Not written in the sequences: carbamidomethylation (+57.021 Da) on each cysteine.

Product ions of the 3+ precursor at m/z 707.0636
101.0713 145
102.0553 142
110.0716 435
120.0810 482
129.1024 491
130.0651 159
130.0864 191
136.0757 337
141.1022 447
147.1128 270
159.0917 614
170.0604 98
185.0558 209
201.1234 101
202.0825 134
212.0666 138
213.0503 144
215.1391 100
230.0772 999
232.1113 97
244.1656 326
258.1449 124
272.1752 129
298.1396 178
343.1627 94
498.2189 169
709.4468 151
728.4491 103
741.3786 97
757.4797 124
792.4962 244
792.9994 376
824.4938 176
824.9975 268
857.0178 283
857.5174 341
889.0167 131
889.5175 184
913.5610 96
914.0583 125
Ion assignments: 147.1128 -> y1, 709.4468 -> y6, 824.4938 -> y14^2, 889.0167 -> y15^2, 230.0772 -> b2, 343.1627 -> b3, 129.1024 -> y1-18, 130.0864 -> y1-17, 792.4962 -> y14-64^2, 857.0178 -> y15-64^2, 212.0666 -> b2-18, 213.0503 -> b2-17, 202.0825 -> a2, 101.0713 -> Imm-Q, 102.0553 -> Imm-E, 110.0716 -> Imm-H, 792.9994 -> y14-64^2 M+1, 824.9975 -> y14^2 M+1, 857.5174 -> y15-64^2 M+1, 889.5175 -> y15^2 M+1
Proposed sequence: DNLEALQRPM[Oxidation]LLHLVRGK 90%
Mods: oxidation on M10 | Precursor error: -2.0 ppm | Matched intensity: 56% | From protein: Microsomal triglyceride transfer protein large subunit (Mttp, O08601) | Protein positions: 114-131 | Organism: Mus musculus | Order taken from the database: D1-N2, A5-L12, H13-G17

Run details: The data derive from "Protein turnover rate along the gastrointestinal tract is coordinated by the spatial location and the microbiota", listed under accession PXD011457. The material is from Mus musculus. Conditions of this sample: fraction: SAX fraction pH 3. Digested with trypsin. Which fragmentation method? HCD.